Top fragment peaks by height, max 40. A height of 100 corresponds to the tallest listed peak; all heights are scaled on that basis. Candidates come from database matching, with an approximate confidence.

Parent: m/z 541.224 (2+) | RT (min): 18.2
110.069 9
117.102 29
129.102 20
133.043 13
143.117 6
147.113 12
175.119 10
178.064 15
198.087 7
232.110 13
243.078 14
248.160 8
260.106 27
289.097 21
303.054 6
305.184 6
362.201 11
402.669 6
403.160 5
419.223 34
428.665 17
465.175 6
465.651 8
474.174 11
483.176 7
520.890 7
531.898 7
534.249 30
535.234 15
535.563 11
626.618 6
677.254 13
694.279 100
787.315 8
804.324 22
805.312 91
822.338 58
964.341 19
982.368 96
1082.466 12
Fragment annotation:
m/z 129.10: y1-H2O
m/z 133.04: C(cam) immonium
m/z 147.11: y1
m/z 232.11: a2
m/z 248.16: y2
m/z 260.11: b2
m/z 289.10: internal C(+57.02)Q
m/z 305.18: y3
m/z 362.20: y4
m/z 402.67: y8-H2O²⁺
m/z 403.16: y8-NH3²⁺
m/z 419.22: y5
m/z 483.18: y9-NH3²⁺
m/z 534.25: y6
m/z 677.25: y7-NH3
m/z 694.28: y7
m/z 804.32: y8-H2O
m/z 805.31: y8-NH3
m/z 822.34: y8
m/z 982.37: y9
Leading candidate: VC(+57.02)QC(+57.02)DGGGTK (confidence 0.99)
Mods: carbamidomethylation on C2 and carbamidomethylation on C4
Molecular formula: C40H68N14O17S2
Share of listed intensity explained: 73%

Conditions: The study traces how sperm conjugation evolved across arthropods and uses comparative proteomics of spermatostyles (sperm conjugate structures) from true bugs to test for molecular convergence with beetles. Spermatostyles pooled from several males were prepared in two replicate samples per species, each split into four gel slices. Sample conditions: organism: Cuerna striata; material: spermatostyles (pooled from several males); extract: SDS-PAGE gel slice, in-gel tryptic digest; fraction: gel slice 4. Protease used: trypsin. MS used: Orbitrap Fusion Lumos.